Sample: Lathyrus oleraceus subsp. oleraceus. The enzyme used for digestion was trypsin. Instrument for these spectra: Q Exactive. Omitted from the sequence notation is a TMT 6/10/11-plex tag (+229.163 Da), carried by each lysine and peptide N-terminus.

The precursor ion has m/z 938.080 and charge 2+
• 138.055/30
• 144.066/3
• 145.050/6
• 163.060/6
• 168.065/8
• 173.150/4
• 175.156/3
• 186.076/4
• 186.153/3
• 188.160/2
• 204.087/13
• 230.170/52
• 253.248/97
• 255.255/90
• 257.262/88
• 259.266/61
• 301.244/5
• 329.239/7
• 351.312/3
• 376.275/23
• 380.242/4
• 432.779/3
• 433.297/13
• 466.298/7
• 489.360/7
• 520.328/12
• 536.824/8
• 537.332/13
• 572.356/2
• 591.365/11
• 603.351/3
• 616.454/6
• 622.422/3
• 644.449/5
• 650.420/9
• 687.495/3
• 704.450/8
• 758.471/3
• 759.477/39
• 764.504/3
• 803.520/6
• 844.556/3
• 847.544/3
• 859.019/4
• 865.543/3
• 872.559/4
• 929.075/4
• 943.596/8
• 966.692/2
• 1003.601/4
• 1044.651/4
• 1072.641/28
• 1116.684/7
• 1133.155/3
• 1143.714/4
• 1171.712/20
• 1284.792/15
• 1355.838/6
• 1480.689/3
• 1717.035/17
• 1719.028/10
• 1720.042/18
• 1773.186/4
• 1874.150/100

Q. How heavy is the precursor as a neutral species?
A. With 1.00728 as the proton mass, (m/z − 1.00728) × 2 = 1874.145 Da.

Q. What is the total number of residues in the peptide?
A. It has 12 residues.

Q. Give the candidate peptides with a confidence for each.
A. GKDIAEVIASGK
Chance of being right: 99%

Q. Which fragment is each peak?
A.
cleaved tag: 230.170
b3+: 759.477
b6+: 1072.641
y1+: 376.275
b7+: 1171.712
b8+: 1284.792
y2+: 433.297
y3+: 520.328
y4+: 591.365
b5+: 943.596
y5+: 704.450
b6++: 536.824
y9+: 1116.684
y6+: 803.520
a2+: 616.454
b9+: 1355.838
b2+: 644.449
b4+: 872.559
a6+: 1044.651
precursor-H2O++: 929.075
a7+: 1143.714
y8+: 1003.601

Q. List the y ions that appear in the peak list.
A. y1, y2, y3, y4, y5, y6, y8 and y9.

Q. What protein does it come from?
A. Uncharacterized protein (KIW84_062186, A0A9D5A5H5, Pisum sativum), residues 48 to 59.

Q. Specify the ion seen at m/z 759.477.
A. The peak at m/z 759.477 is the ion b3+, which here means the first 3 residues (GKD), charge 1+.